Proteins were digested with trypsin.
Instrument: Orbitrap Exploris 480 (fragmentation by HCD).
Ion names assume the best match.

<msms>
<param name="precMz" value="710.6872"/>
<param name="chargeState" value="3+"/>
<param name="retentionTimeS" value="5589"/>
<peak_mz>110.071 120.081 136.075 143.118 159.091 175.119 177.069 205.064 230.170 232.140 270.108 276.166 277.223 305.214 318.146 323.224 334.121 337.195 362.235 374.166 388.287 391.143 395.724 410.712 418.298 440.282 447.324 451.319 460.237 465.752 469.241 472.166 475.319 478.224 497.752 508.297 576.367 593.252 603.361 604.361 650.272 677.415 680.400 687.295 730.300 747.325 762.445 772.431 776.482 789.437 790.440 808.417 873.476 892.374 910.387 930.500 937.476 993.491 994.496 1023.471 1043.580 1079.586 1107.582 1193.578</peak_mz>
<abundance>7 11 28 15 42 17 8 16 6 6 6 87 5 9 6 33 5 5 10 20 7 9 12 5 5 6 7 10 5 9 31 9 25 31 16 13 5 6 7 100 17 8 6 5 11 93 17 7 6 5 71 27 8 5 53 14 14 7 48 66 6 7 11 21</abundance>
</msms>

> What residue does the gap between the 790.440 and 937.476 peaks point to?
Peak-to-peak difference 147.036; matches methionine (M) with oxidation, residue mass 147.035.

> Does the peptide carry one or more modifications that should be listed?
Yes, modified as follows: a TMTpro tag on the N-terminus and oxidation on M5.

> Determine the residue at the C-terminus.
It is arginine (R).

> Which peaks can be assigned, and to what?
y1 +R at 175.119 | y2 +T at 276.166 | y4 +SD at 478.224 | y5 +D at 593.252 | y6 +G at 650.272 | y7 +P at 747.325 | y7++ at 374.166 | y8 +Y at 910.387 | y9 +I at 1023.471 | y11 +GI at 1193.578 | b1 +(tmtpro)-G at 362.235 | b2 +L at 475.319 | b3 +E at 604.361 | b4 +W at 790.440 | b5 +M(ox) at 937.476 | b6 +G at 994.496 | b7 +I at 1107.582 | y7-NH3 at 730.300 | y8-H2O at 892.374 | b4-H2O at 772.431 | b5-CH4SO at 873.476 | b6-CH4SO at 930.500 | b7-CH4SO at 1043.580 | a2 at 447.324 | a3 at 576.367 | a4 at 762.445 | a7 at 1079.586 | int M(ox)G-CO at 177.069 | int M(ox)G at 205.064 | int PGD at 270.108 | int M(ox)GI at 318.146 | int WM(ox) at 334.121 | int WM(ox)G at 391.143 | int PGDSD at 472.166 | immonium Y at 136.075 | immonium W at 159.091 | intact tag at 305.214

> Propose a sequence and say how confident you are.
  (tmtpro)-GLEWM(ox)GIIYPGDSDTR [firm]

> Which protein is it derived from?
Immunoglobulin heavy variable 5-51 (IGHV5-51, A0A0C4DH38), residues 63 to 78.

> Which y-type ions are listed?
y1, y2, y4, y5, y6, y7, y8, y9 and y11.

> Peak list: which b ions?
b1, b2, b3, b4, b5, b6 and b7.

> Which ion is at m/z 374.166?
For m/z 374.166, the assignment is y7++: the last 7 residues (PGDSDTR), charge 2+.